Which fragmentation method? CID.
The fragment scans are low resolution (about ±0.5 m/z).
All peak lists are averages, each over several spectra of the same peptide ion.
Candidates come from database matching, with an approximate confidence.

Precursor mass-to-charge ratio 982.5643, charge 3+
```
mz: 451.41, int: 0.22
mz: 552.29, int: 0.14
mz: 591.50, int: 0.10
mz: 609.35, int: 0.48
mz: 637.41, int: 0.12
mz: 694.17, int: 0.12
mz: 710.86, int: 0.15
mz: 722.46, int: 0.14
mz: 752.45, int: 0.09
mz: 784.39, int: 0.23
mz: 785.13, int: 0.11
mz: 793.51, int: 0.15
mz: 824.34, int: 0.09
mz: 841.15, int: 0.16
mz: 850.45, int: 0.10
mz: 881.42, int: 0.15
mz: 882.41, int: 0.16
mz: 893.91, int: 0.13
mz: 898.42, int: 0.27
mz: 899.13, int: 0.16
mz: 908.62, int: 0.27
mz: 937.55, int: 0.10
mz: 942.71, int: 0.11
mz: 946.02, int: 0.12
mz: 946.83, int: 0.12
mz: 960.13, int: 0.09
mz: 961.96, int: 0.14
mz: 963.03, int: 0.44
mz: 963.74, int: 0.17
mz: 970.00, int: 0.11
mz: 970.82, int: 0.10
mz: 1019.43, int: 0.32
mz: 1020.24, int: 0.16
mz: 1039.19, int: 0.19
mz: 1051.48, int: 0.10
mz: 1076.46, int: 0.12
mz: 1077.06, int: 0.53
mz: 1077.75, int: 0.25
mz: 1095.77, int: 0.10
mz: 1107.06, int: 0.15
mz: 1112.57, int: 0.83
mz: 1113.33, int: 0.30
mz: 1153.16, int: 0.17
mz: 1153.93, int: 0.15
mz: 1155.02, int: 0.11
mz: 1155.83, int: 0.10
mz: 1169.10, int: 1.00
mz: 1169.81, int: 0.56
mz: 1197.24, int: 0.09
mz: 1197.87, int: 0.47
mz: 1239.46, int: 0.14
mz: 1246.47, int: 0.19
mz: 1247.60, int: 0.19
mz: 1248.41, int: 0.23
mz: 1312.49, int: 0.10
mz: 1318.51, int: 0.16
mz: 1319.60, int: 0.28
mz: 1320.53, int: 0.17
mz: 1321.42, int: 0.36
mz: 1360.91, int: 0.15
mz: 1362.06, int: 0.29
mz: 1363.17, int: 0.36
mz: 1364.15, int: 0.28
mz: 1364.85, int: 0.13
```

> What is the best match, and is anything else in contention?
(+304.21)-EK(+304.21)APC(+57.02)IIFIDEIDAIGTK(+304.21)
P(correct): 99%

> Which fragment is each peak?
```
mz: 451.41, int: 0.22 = y1+
mz: 552.29, int: 0.14 = y2+
mz: 591.50, int: 0.10 = y3-H2O+
mz: 609.35, int: 0.48 = y3+
mz: 637.41, int: 0.12 = ?
mz: 694.17, int: 0.12 = ?
mz: 710.86, int: 0.15 = ?
mz: 722.46, int: 0.14 = y4+
mz: 752.45, int: 0.09 = ?
mz: 784.39, int: 0.23 = ?
mz: 785.13, int: 0.11 = ?
mz: 793.51, int: 0.15 = y5+
mz: 824.34, int: 0.09 = ?
mz: 841.15, int: 0.16 = b9++
mz: 850.45, int: 0.10 = ?
mz: 881.42, int: 0.15 = ?
mz: 882.41, int: 0.16 = ?
mz: 893.91, int: 0.13 = ?
mz: 898.42, int: 0.27 = ?
mz: 899.13, int: 0.16 = ?
mz: 908.62, int: 0.27 = y6+
mz: 937.55, int: 0.10 = b3+
mz: 942.71, int: 0.11 = ?
mz: 946.02, int: 0.12 = ?
mz: 946.83, int: 0.12 = ?
mz: 960.13, int: 0.09 = ?
mz: 961.96, int: 0.14 = ?
mz: 963.03, int: 0.44 = b11++
mz: 963.74, int: 0.17 = ?
mz: 970.00, int: 0.11 = ?
mz: 970.82, int: 0.10 = ?
mz: 1019.43, int: 0.32 = b12++
mz: 1020.24, int: 0.16 = ?
mz: 1039.19, int: 0.19 = ?
mz: 1051.48, int: 0.10 = ?
mz: 1076.46, int: 0.12 = ?
mz: 1077.06, int: 0.53 = b13++
mz: 1077.75, int: 0.25 = ?
mz: 1095.77, int: 0.10 = ?
mz: 1107.06, int: 0.15 = ?
mz: 1112.57, int: 0.83 = b14++
mz: 1113.33, int: 0.30 = ?
mz: 1153.16, int: 0.17 = ?
mz: 1153.93, int: 0.15 = ?
mz: 1155.02, int: 0.11 = ?
mz: 1155.83, int: 0.10 = ?
mz: 1169.10, int: 1.00 = b15++
mz: 1169.81, int: 0.56 = ?
mz: 1197.24, int: 0.09 = ?
mz: 1197.87, int: 0.47 = b16++
mz: 1239.46, int: 0.14 = b17-H2O++
mz: 1246.47, int: 0.19 = ?
mz: 1247.60, int: 0.19 = ?
mz: 1248.41, int: 0.23 = ?
mz: 1312.49, int: 0.10 = ?
mz: 1318.51, int: 0.16 = ?
mz: 1319.60, int: 0.28 = ?
mz: 1320.53, int: 0.17 = ?
mz: 1321.42, int: 0.36 = ?
mz: 1360.91, int: 0.15 = ?
mz: 1362.06, int: 0.29 = ?
mz: 1363.17, int: 0.36 = ?
mz: 1364.15, int: 0.28 = ?
mz: 1364.85, int: 0.13 = ?
```